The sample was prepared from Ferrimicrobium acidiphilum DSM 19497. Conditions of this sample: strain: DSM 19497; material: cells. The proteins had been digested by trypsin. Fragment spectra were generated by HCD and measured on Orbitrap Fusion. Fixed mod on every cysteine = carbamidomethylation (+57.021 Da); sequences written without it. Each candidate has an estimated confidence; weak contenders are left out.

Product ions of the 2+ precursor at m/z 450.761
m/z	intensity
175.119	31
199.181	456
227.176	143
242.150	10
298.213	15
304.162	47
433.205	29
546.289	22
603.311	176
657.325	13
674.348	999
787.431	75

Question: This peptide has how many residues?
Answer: Number of residues: 8.

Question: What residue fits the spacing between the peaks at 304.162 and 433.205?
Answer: The match is glutamate (E): gap 129.043, residue mass 129.043.

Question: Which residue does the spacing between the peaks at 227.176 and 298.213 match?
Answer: Between the peaks lies a gap of 71.037, matching alanine (A), for which the residue mass is 71.037.

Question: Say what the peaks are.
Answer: 175.12: y1; 199.18: a2; 227.18: b2; 242.15: int IAG; 298.21: b3; 304.16: y2; 433.21: y3; 546.29: y4; 603.31: y5; 657.33: y6-NH3; 674.35: y6; 787.43: y7

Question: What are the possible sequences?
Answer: LIAGLEER
How sure: confident
Alternatives: n/a

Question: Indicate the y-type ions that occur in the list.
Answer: y1, y2, y3, y4, y5, y6 and y7.